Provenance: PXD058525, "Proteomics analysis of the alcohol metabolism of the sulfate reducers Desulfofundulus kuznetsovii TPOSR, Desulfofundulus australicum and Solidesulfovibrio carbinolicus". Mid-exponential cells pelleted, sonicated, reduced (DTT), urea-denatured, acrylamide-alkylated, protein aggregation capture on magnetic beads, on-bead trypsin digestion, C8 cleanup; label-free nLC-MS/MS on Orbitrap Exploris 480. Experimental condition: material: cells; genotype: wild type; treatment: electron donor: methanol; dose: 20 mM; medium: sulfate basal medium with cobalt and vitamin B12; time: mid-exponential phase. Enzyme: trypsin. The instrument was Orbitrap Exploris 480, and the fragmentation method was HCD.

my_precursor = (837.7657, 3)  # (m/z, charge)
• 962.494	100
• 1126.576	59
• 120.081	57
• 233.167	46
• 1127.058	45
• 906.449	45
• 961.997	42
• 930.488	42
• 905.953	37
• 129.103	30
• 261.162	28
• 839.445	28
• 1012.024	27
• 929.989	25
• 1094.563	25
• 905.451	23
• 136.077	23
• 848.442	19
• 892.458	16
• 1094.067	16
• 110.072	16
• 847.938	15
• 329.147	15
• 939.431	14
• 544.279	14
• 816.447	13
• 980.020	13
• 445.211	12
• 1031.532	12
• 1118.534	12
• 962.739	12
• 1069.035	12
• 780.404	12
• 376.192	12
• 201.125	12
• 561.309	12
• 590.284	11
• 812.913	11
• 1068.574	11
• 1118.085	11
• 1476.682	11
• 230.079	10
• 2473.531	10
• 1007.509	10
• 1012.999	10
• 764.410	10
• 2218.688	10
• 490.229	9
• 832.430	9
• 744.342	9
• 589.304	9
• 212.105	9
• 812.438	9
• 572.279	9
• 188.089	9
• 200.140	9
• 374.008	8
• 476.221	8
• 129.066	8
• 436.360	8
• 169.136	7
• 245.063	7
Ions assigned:
120.081 → Imm-F
136.077 → Imm-Y
233.167 → a2
261.162 → b2
329.147 → DNV internal
376.192 → b3
490.229 → b4
561.309 → a5
572.279 → b5-17
589.304 → b5
764.410 → y6
847.938 → y14^2
848.442 → y14^2 isotope
892.458 → y7
905.451 → y15^2
905.953 → y15^2 isotope
906.449 → y15^2 2nd isotope
961.997 → y16^2
Sequence: FLDNVIDASRYPLDQITEM[+15.9949]VR 90%
Modifications: oxidation on M19; Molecular formula: C110H175N29O36S; Intensity explained: 36%; Backbone bonds with an ion: 8 of 20; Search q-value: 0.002; Protein match: Ribonucleoside-diphosphate reductase (C3Y92_19175, A0A4P6HQG1); Order taken from the database: F1-L2, A8-D14, I16-R21